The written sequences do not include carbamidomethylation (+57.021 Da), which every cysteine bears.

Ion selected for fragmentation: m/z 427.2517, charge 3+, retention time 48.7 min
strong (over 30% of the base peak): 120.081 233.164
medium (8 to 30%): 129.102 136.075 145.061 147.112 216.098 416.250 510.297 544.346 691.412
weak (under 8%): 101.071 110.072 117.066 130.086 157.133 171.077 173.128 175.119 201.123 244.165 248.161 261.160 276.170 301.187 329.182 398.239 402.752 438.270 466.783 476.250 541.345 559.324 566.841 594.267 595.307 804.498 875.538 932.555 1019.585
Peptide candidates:
1. FISGALFKPATK, probability 99%
Modified residues: none; Chemical formula: C62H98N14O15; Bond coverage: 10 of 11; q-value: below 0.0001; Organism: Nasonia vitripennis; Residues whose order the peaks leave open: P9-A10
Peak labels: 120.081 -> Imm-F; 233.164 -> a2; 416.250 -> y4; 691.412 -> y6; 216.098 -> SGA internal; 510.297 -> y10 2+; 129.102 -> y1-H2O; 145.061 -> SG internal; 147.112 -> y1; 544.346 -> y5; 130.086 -> y1-NH3; 329.182 -> ISGA internal; 201.123 -> IS internal; 804.498 -> y7; 261.160 -> b2; 466.783 -> y9 2+; 301.187 -> y3-H2O; 438.270 -> y8 2+; 248.161 -> y2; 402.752 -> y7 2+; 276.170 -> FK internal; 476.250 -> b5; 173.128 -> IS-CO internal; 398.239 -> y4-H2O; 932.555 -> y9; 1019.585 -> y10; 566.841 -> y11 2+; 875.538 -> y8; 117.066 -> SG-CO internal

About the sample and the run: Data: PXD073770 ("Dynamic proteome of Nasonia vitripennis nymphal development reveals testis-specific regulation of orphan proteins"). Taxon: Nasonia vitripennis. enzyme=trypsin. Instrument used: Q Exactive HF.